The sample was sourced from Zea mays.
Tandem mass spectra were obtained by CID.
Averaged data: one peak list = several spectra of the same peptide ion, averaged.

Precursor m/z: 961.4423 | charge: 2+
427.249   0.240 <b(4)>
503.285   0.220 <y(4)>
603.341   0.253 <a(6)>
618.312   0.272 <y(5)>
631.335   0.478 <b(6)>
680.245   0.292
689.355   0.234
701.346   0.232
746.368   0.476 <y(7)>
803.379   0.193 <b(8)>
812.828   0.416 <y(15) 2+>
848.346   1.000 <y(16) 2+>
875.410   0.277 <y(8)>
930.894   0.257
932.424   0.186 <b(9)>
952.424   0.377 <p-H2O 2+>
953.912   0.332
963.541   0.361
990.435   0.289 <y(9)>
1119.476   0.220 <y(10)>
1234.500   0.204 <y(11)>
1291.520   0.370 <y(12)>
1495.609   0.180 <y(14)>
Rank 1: LIAEGFGDEDEGADSQLR, 0.99
Mods: none | Calculated mass: 1920.8701 Da | Explained intensity: 77% | Order taken from the database: G5-F6, G12-A13, S15-R18